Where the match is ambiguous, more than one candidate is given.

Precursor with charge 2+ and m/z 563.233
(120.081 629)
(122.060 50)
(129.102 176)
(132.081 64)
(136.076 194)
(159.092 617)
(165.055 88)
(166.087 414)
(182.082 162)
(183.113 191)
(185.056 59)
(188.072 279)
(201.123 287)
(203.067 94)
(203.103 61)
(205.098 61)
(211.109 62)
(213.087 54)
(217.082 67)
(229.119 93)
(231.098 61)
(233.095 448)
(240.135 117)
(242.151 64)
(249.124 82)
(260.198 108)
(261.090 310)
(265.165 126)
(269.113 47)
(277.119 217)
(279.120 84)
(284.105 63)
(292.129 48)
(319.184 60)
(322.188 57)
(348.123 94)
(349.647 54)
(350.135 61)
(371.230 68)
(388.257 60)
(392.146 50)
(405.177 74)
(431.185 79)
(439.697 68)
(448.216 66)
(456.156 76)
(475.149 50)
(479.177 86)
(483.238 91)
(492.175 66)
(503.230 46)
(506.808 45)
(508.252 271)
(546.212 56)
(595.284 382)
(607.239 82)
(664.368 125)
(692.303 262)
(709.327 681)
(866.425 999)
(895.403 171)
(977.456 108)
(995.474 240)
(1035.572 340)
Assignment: DDWNSGERF (99%)
Mods: none; Molecular formula: C48H64N14O18; Calculated monoisotopic mass: 1124.4523 Da; Explained intensity: 35%; Cleavages seen: 6 of 8; Protein: Immunoglobulin heavy constant mu (IGHM, P01871); Measured neutral mass: 1124.451 Da; Order not shown by the fragments: G6-E7
Peaks accounted for:
(120.081 629) = imm F
(122.060 50) = ?
(129.102 176) = ?
(132.081 64) = ?
(136.076 194) = ?
(159.092 617) = imm W
(165.055 88) = ?
(166.087 414) = y1
(182.082 162) = ?
(183.113 191) = ?
(185.056 59) = ?
(188.072 279) = ?
(201.123 287) = ?
(203.067 94) = a2
(203.103 61) = ?
(205.098 61) = ?
(211.109 62) = ?
(213.087 54) = ?
(217.082 67) = ?
(229.119 93) = ?
(231.098 61) = ?
(233.095 448) = ?
(240.135 117) = ?
(242.151 64) = ?
(249.124 82) = ?
(260.198 108) = ?
(261.090 310) = ?
(265.165 126) = ?
(269.113 47) = ?
(277.119 217) = ?
(279.120 84) = ?
(284.105 63) = ?
(292.129 48) = ?
(319.184 60) = ?
(322.188 57) = y2
(348.123 94) = ?
(349.647 54) = ?
(350.135 61) = ?
(371.230 68) = ?
(388.257 60) = ?
(392.146 50) = ?
(405.177 74) = ?
(431.185 79) = ?
(439.697 68) = y7-NH3++
(448.216 66) = ?
(456.156 76) = ?
(475.149 50) = ?
(479.177 86) = ?
(483.238 91) = ?
(492.175 66) = ?
(503.230 46) = ?
(506.808 45) = ?
(508.252 271) = y4
(546.212 56) = ?
(595.284 382) = y5
(607.239 82) = ?
(664.368 125) = ?
(692.303 262) = y6-NH3
(709.327 681) = y6
(866.425 999) = ?
(895.403 171) = y7
(977.456 108) = ?
(995.474 240) = ?
(1035.572 340) = ?
Likely also present: MESDFEQKL, 2+, precursor 563.76. Ions: 260.198: y2; 261.090: b2; 348.123: b3; 388.257: y3; 664.368: y5; 866.425: y7; 995.474: y8

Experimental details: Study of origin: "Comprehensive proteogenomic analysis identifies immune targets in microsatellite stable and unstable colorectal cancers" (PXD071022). The specimen is from Homo sapiens. Experimental condition: material: primary tumor tissue (large intestine); clinical group: colorectal adenocarcinoma; extract: HLA class I peptides (W6/32 immunoprecipitation). No protease was used to prepare these peptides. Acquired on Orbitrap Ascend.